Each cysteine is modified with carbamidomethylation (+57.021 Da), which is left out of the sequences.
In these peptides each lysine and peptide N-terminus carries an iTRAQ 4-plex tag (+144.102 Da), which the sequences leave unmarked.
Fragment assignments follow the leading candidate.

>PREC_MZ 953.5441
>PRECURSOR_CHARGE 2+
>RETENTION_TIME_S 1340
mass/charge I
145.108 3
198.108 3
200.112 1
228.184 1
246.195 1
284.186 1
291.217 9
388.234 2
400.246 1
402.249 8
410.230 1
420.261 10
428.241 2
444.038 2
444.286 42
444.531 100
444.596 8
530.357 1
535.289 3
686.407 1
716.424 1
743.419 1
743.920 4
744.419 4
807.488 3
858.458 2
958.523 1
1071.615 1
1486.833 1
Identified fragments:
cleaved tag: 145.108
y_1: 291.217
y_2-H2O: 402.249
y_2: 420.261
b_3-NH3: 428.241
y_3: 535.289
b_10++: 686.407
a_6: 716.424
b_11++: 743.920
b_6: 744.419
y_4: 807.488
b_7: 858.458
b_11: 1486.833
Possible identities:
  RGSIGENQIKDEK, probability 0.99
Modifications: only the fixed ones
Molecular formula: C72[13C]9H140N23[15N]3O26
Matched intensity: 23%
Backbone bonds with an ion: 6 of 12
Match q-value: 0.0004
Source protein: Isoform 4 of Caldesmon (CALD1, Q05682-4)
Precursor neutral mass: 1905.074 Da
Stretches of unproven order: R1-E6, Q8-I9

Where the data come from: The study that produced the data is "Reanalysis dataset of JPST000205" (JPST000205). The sample material stems from Homo sapiens. iTRAQ 4-plex labelled peptides from HCT116 clones, SCX fractionation, reversed-phase LC-MS/MS on LTQ Orbitrap Velos with HCD (and CID) fragmentation. Sample conditions: strain: HCT116; material: cells; health: colorectal cancer; itraq mix: metastatic clone (116, 117) vs non-metastatic parent clone (114, 115). Cleavage enzyme: trypsin. The peptides were measured on LTQ Orbitrap Velos.